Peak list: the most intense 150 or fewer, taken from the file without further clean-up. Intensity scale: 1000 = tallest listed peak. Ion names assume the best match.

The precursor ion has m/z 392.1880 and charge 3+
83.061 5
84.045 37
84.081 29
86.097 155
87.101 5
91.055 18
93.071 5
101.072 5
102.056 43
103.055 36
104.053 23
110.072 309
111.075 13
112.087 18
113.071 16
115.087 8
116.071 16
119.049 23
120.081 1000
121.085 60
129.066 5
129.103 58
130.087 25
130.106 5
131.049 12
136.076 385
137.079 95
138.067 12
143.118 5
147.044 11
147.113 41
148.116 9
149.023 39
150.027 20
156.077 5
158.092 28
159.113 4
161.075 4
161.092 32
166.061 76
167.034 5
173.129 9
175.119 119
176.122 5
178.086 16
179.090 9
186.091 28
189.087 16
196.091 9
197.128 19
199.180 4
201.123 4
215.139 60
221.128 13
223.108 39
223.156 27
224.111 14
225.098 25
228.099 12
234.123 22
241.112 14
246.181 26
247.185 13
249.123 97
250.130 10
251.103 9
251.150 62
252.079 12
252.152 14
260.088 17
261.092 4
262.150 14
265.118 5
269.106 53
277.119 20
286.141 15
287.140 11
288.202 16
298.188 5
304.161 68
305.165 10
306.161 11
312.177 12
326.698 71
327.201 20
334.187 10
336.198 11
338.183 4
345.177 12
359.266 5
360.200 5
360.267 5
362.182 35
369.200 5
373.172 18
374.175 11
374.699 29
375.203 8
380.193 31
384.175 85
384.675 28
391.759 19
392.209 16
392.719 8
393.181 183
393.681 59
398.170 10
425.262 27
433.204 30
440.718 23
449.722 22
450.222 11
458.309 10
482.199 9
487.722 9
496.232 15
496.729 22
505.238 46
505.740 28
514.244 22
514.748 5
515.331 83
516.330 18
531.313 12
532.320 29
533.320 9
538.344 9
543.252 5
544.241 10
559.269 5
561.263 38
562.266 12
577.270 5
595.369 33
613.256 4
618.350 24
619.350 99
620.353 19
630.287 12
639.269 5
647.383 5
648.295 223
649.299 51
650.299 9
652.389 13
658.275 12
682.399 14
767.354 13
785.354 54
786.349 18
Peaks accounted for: imm. E-H2O 84.05, imm. L/I 86.10, imm. L/I isotope 87.10, imm. Q 101.07, imm. E 102.06, imm. H 110.07, imm. H isotope 111.08, imm. R-NH3 112.09, imm. F 120.08, imm. F isotope 121.09, y1-NH3 158.09, y1 175.12, y1 isotope 176.12, IH-CO internal 223.16, HS internal 225.10, a2 249.12, a2 isotope 250.13, IH internal 251.15, IH internal isotope 252.15, b2 277.12, y2 304.16, y2 isotope 305.17, IHS internal 338.18, EIH-H2O internal 362.18, EIH internal 380.19, y6-H2O++ 384.18, y6-H2O++ isotope 384.68, y3 433.20, y7-H2O++ 440.72, y7++ 449.72, y7++ isotope 450.22, HSQE internal 482.20, y8-H2O++ 505.24, y8-H2O++ isotope 505.74, y8++ 514.24, y8++ isotope 514.75, y4-H2O 543.25, y4-NH3 544.24, y4 561.26, y4 isotope 562.27, y5-H2O 630.29, y5 648.30, y5 isotope 649.30, y5 2nd isotope 650.30, y6 785.35
Best candidate: FEIHSQEER [firm, 99%]
Molecular formula: C50H75N15O18
Taxon: Myxococcus xanthus
Observed mass: 1173.542 Da
Residues the ladder does not order: none

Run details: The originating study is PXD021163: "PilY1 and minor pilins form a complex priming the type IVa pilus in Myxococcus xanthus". Sample source (organism): Myxococcus xanthus DK 1622. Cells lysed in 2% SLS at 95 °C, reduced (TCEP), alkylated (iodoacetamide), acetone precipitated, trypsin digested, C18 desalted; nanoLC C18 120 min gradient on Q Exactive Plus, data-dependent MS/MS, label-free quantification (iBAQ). Conditions of this sample: strain: DK1622 derivative. Proteolysis was carried out with trypsin.